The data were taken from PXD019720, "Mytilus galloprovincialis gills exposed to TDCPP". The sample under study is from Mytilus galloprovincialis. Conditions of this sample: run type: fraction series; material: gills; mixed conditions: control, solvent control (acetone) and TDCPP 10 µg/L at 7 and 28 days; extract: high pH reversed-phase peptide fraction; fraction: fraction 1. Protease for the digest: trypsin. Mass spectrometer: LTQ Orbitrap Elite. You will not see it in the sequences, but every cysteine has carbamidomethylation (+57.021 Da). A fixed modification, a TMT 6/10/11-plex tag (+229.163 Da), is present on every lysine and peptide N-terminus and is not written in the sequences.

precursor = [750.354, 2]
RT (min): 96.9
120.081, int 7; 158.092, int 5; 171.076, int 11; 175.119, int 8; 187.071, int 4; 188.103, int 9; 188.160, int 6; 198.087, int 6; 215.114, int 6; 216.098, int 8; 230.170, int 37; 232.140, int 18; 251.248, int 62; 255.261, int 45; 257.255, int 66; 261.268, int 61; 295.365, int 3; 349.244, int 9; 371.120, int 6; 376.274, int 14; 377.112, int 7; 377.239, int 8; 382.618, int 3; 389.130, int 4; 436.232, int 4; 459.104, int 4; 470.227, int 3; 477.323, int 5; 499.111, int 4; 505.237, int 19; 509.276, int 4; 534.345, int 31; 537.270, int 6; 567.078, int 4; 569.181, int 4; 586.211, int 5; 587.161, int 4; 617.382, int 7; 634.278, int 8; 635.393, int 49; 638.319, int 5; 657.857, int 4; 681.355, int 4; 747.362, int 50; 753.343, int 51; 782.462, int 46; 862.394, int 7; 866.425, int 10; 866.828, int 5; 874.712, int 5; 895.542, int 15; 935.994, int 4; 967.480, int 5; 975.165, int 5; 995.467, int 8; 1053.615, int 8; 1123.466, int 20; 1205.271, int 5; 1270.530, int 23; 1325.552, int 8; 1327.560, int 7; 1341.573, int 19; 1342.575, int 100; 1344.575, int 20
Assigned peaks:
- 175.119: y_1
- 232.140: y_2
- 505.237: y_5
- 634.278: y_6
- 747.362: y_7
- 862.394: y_8
- 1123.466: y_10
- 377.239: b_1
- 537.270: b_2
- 638.319: b_3
- 753.343: b_4
- 866.425: b_5
- 995.467: b_6
- 158.092: y_1-NH3
- 215.114: y_2-NH3
- 349.244: a_1
- 509.276: a_2
- 967.480: a_6
- 377.112: int(CTD)
- 120.081: immonium F
- 230.170: whole tag
Putative IDs: {"FCTDIESGEGR": "high, 99%"}
PTMs: only the fixed ones
Monoisotopic mass: 1498.6925 Da
Intensity explained: 30%
Cleavages seen: 8 of 10
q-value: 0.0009
Protein match: Golgi apparatus protein 1 (MGAL_10B091160, A0A8B6HJY5)
Residues: 1101-1111
Observed mass: 1498.693 Da
Order not fixed by the main ion series: S7-E9